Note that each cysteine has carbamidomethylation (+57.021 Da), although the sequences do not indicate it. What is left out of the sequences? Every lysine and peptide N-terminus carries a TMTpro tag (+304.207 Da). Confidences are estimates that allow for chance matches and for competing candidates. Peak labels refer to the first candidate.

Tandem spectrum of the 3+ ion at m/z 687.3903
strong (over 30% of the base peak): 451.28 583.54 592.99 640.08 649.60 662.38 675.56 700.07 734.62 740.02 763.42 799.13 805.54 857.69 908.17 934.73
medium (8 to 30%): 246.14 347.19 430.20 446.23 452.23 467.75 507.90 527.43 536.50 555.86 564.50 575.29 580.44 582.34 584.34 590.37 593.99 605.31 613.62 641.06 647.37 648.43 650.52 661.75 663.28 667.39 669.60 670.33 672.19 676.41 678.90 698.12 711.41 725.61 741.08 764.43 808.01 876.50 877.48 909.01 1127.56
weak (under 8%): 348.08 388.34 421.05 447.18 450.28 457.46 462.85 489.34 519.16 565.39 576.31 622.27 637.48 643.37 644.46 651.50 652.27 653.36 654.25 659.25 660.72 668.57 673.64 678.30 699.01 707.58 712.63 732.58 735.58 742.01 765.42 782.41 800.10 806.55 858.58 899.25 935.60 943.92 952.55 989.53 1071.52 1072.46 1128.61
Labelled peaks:
246.14: y2
347.19: y3
446.23: y4
575.29: y5
662.38: y6
763.42: y7
876.50: y8
989.53: y9
707.58: y13++
489.34: b2
590.37: b3
647.37: b4
536.50: b8++
592.99: b9++
649.60: b10++
700.07: b11++
808.01: b13++
857.69: b14++
908.17: b15++
527.43: b8-H2O++
734.62: b12-H2O++
799.13: b13-H2O++
934.73: b16-H2O++
447.18: y4 iso1
576.31: y5 iso1
663.28: y6 iso1
764.43: y7 iso1
877.48: y8 iso1
Ranking:
1. AITGPPTELITSEVTAR, probability 99%
Elemental formula: C84[13C]7H155N21[15N]2O30 | Explained intensity: 48% | Bonds covered: 11 of 16 | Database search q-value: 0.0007 | Precursor neutral mass: 2059.149 Da | Order not fixed by the main ion series: A1-I2, P5-E8, A16-R17

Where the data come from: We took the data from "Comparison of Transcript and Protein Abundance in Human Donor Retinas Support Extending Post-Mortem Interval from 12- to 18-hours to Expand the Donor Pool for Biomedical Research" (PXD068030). Sample species: Homo sapiens. Proteolysis was carried out with trypsin. Precursors were fragmented using CID; instrument: Orbitrap Eclipse. Fragments were measured at unit resolution, so match them within 0.5 m/z.